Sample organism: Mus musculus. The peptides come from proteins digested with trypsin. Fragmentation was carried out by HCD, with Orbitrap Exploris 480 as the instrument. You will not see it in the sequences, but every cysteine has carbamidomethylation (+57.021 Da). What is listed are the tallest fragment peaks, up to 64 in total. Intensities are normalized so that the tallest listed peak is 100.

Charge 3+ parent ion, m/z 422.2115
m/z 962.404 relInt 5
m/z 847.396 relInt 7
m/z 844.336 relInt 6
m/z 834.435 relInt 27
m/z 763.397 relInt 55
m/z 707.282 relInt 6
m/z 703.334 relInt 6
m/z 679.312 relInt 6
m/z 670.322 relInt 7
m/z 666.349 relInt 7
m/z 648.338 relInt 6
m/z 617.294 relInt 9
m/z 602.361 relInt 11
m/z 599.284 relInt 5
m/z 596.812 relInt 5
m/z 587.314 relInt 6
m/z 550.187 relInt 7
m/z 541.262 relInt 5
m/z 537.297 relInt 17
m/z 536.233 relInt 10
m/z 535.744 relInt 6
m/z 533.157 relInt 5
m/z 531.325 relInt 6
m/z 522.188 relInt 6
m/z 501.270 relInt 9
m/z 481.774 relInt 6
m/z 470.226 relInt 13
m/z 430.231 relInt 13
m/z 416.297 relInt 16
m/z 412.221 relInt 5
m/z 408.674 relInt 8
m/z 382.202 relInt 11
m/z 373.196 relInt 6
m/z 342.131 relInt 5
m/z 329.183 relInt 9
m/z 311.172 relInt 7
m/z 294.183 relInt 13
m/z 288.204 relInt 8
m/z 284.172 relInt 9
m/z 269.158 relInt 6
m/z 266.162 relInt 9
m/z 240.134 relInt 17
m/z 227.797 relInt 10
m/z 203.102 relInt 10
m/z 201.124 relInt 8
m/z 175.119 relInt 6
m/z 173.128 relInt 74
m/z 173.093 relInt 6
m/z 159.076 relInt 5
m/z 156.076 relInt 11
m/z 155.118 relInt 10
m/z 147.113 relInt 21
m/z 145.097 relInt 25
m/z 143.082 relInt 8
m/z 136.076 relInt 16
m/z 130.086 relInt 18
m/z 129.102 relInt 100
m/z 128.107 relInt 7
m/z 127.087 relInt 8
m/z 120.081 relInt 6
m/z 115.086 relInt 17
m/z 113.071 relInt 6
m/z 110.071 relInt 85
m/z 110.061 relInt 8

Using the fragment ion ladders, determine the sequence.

For the precursor at m/z 422.2115 in charge state 3+, the neutral mass is 1263.613 Da.

y ladder, read from the C-terminal end, beginning with water plus a proton (19.018):
y1 147.113: +128.095 = K
y3 416.297: +269.184 = a gap that fits L/I + R (order open)
y4 531.325: +115.028 = D
y5 602.361: +71.036 = A
Step from the final y ion to the whole peptide (MH+): 662.26 = an unassigned stretch

b ions: N-terminus first, starting mass one proton (1.007):
b? 550.187: +549.180 = an unassigned stretch
b? 962.404: +412.217 = an unassigned stretch
MH+ less water exceeds the last b ion by 284.21, corresponding to a gap that fits K + R (order open)

The complement of y 602.361 lies 113.08 from b 550.187: L/I
The complement of y 416.297 lies 113.07 from b 962.404: L/I
The complement of y 147.113 lies 156.11 from b 962.404: R

Sequence with mass gaps: <549.180>LADLRK. Read L as L or I.

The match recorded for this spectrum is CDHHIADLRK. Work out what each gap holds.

549.180: C[Carbamidomethyl]DHH, 549.175 by calculation
Its calculated mass is 1263.614 Da, and the precursor gives 1263.613.

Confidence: 99%
Peak identities: {"y1 +K": 147.113, "y3 +LR": 416.297, "y4 +D": 531.325, "y4^2+": 266.162, "y5 +A": 602.361, "b4": 550.187, "b8": 962.404, "y1-H2O": 129.102, "y1-NH3": 130.086, "a4": 522.188, "Imm-H": 110.071}